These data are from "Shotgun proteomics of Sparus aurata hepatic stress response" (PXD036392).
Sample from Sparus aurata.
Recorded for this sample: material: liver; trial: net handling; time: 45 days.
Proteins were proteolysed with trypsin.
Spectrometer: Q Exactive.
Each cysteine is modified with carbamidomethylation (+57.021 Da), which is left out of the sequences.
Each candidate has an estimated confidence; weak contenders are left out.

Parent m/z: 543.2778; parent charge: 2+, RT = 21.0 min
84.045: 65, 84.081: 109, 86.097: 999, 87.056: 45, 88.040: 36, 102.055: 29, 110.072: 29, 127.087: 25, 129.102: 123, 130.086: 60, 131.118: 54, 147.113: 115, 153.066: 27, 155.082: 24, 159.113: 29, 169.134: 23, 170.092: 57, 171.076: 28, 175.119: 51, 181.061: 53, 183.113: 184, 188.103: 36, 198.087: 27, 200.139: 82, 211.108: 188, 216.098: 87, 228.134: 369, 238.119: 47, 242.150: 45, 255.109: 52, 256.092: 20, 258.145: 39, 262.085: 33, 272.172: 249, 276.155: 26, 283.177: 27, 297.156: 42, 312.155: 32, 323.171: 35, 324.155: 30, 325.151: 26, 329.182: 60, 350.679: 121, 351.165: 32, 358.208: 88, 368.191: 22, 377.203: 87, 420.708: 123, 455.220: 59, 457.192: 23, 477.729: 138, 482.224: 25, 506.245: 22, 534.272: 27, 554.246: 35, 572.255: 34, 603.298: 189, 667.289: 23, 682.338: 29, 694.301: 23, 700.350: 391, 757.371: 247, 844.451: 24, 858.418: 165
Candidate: LNTGPPETEK (confidence 99%)
Elemental formula: C46H76N12O18 | Mass error: +0.9 ppm | Bonds covered: 8 of 9 | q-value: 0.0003 | Stretches of unproven order: L1-N2
What each peak is:
84.045: imm. E-H2O
84.081: imm. K-NH3
86.097: imm. L/I
87.056: imm. N
102.055: imm. E
127.087: internal GP-CO
129.102: y1-H2O+
130.086: y1-NH3+
147.113: y1+
155.082: internal GP
188.103: internal NT-CO
198.087: internal NT-H2O
200.139: a2+
211.108: b2-NH3+
216.098: internal NT
228.134: b2+
258.145: y2-H2O+
276.155: y2+
312.155: b3-NH3+
324.155: internal PPE
329.182: b3+
350.679: y6++
368.191: b4-H2O+
377.203: y3+
420.708: y8-H2O++
457.192: internal PETE
477.729: y9-H2O++
506.245: y4+
534.272: precursor-H2O++
554.246: internal PPETE
603.298: y5+
682.338: y6-H2O+
700.350: y6+
757.371: y7+
858.418: y8+